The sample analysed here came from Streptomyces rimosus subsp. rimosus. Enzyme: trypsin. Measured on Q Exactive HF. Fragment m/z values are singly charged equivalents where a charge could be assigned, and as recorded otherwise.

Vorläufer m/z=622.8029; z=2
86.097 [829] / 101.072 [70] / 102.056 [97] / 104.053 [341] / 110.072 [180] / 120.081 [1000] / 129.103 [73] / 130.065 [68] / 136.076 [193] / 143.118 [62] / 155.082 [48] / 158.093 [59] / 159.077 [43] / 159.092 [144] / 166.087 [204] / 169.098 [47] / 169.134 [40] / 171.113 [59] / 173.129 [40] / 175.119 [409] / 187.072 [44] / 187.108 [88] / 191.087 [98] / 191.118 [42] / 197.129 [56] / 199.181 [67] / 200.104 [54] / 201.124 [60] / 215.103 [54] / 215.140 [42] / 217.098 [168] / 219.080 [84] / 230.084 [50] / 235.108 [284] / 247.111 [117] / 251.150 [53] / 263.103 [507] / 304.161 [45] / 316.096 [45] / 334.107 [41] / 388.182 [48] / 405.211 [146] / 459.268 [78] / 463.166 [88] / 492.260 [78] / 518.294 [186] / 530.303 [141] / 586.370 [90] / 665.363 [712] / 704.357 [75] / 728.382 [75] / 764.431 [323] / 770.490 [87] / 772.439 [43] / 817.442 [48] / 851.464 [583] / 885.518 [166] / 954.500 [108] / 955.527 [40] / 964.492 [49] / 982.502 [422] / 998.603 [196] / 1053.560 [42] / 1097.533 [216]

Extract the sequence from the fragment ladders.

The precursor ion (m/z 622.8029, charge 2+) has a neutral mass of 1243.591 Da.

y fragments, read from the C-terminus, starting with one water and one proton (19.018):
y1 175.119: +156.101 = R
y2 304.161: +129.042 = E
y3 405.211: +101.050 = T
y4 518.294: +113.083 = L/I
y5 665.363: +147.069 = F
y6 764.431: +99.068 = V
y7 851.464: +87.033 = S
y8 982.502: +131.038 = M
y9 1097.533: +115.031 = D
Final y -> MH+: 147.07 = F

Matched to FDMSVFLTER, 1243.591 Da calc. Caveat: nothing in these steps tells L from I.

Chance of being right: 99%
Peak labels: imm. L/I at 86.097, imm. E at 102.056, imm. M at 104.053, imm. F at 120.081, y1-NH3 at 158.093, internal SV-H2O at 169.098, y1 at 175.119, internal SV at 187.108, internal MS-CO at 191.087, internal LT-H2O at 197.129, internal LT at 215.140, internal MS at 219.080, a2 at 235.108, b2 at 263.103, y2 at 304.161, internal DMS-H2O at 316.096, internal DMS at 334.107, y3-NH3 at 388.182, y3 at 405.211, b4-H2O at 463.166, y4 at 518.294, y5 at 665.363, y6 at 764.431, y7 at 851.464, y8-H2O at 964.492, y8 at 982.502, y9 at 1097.533